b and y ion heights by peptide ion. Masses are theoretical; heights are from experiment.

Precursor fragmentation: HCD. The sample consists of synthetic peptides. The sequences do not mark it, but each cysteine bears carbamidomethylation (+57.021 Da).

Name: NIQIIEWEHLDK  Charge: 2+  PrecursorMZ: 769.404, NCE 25
147.113 7 y1
228.134 47 b2
262.140 15 y2
356.193 90 b3
375.224 10 y3
469.277 52 b4
512.283 21 y4
535.269 2 y8++
582.361 12 b5
591.811 1 y9++
641.325 15 y5
655.841 64 y10++
711.404 8 b6
712.383 14 y11++
827.405 36 y6
897.483 2 b7
956.447 54 y7
1026.526 4 b8
1069.531 100 y8
1163.584 6 b9
1182.615 70 y9
1276.668 7 b10
1310.674 58 y10
1391.695 6 b11

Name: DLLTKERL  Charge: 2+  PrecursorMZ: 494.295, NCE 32
132.102 12 y1
229.118 46 b2
273.174 2 y4++
288.203 8 y2
323.698 13 y5++
342.202 6 b3
380.240 35 y6++
417.246 13 y3
436.782 13 y7++
443.250 27 b4
545.341 31 y4
646.388 100 y5
759.472 58 y6

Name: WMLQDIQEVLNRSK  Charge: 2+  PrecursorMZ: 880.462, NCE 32
147.113 11 y1
234.145 4 y2
318.127 95 b2
390.246 11 y3
431.211 30 b3
504.289 36 y4
543.817 4 y9++
559.270 7 b4
601.330 9 y10++
617.373 57 y5
665.360 21 y11++
674.297 18 b5
716.441 37 y6
721.902 71 y12++
787.422 41 y13++
845.484 55 y7
915.439 4 b7
973.543 100 y8
1044.482 4 b8
1086.627 55 y9
1201.654 88 y10
1329.712 56 y11
1442.796 43 y12

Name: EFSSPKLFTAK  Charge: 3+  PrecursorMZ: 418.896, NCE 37
147.113 90 y1
218.150 59 y2
277.118 1 b2
319.198 61 y3
354.226 11 y6++
402.753 84 y7++
446.269 21 y8++
466.266 61 y4
489.785 7 y9++
563.319 1 y10++
579.350 100 y5
707.445 55 y6
804.498 32 y7
891.530 2 y8
978.562 2 y9

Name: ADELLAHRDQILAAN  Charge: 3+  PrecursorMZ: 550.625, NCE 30
133.061 100 y1
187.071 21 b2
204.098 16 y2
275.135 2 y3
316.114 11 b3
429.198 8 b4
511.257 4 b9++
542.282 4 b5
575.286 57 b10++
613.319 2 b6
631.828 68 b11++
688.370 54 b12++
723.889 60 b13++
750.378 2 b7
759.407 17 b14++
1149.565 1 b10
1262.649 1 b11

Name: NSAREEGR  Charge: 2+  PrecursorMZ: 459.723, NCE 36
175.119 46 y1
202.082 29 b2
215.114 17 b4++
232.140 100 y2
273.119 7 b3
323.667 7 y5++
359.186 15 y6++
361.183 44 y3
402.702 13 y7++
429.220 14 b4
490.226 61 y4
558.263 10 b5
687.306 40 b6
744.327 27 b7

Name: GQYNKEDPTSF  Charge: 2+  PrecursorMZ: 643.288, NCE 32
166.086 77 y1
186.087 81 b2
253.118 100 y2
349.151 8 b3
354.166 4 y3
418.183 8 b7++
451.219 30 y4
463.194 5 b4
466.709 3 b8++
517.233 6 b9++
566.246 8 y5
591.289 5 b5
720.331 17 b6
823.383 13 y7
835.358 81 b7
932.411 5 b8
937.426 25 y8
1033.458 23 b9
1100.490 41 y9
1120.491 4 b10

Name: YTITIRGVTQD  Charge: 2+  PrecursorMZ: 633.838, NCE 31
134.045 5 y1
262.103 16 y2
265.118 64 b2
363.151 17 y3
378.202 3 b3
479.250 7 b4
567.319 2 b10++
675.342 28 y6
748.435 12 b6
788.426 30 y7
805.457 7 b7
889.474 100 y8
904.525 31 b8
1002.558 82 y9
1005.573 21 b9
1103.605 20 y10
1133.631 3 b10